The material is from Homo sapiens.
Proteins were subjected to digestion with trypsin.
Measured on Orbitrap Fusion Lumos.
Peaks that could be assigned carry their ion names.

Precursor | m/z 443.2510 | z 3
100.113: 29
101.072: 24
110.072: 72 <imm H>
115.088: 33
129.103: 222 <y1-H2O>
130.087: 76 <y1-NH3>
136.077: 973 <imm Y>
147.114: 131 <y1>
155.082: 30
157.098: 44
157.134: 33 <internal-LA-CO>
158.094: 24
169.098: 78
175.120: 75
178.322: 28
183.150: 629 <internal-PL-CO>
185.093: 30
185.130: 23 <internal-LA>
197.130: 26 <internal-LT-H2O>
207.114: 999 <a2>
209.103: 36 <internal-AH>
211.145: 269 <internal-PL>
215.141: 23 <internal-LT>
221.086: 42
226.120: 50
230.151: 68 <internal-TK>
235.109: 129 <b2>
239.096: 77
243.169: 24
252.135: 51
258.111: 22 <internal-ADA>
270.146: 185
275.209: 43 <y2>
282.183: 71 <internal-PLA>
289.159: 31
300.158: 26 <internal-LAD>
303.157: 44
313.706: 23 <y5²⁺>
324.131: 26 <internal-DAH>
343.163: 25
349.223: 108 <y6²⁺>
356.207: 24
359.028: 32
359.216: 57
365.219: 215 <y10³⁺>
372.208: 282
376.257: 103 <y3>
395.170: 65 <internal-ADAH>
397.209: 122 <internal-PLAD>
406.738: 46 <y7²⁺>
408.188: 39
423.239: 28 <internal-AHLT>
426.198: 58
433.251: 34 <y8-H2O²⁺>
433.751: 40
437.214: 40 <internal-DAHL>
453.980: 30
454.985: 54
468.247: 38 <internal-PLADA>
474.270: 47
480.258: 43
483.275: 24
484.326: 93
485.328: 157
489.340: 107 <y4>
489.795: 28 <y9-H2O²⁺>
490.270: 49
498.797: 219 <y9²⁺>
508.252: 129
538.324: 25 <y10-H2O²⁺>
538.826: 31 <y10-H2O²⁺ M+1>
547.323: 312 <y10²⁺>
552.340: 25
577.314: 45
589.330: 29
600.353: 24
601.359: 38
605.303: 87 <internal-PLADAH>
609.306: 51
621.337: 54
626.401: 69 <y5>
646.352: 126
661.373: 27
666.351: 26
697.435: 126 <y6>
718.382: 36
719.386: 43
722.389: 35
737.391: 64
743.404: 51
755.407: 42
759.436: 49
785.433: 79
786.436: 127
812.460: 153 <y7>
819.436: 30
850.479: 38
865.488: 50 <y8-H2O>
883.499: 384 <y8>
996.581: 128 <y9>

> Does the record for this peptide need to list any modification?
The answer is no.

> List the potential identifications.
{"AYPLADAHLTKK": 0.99}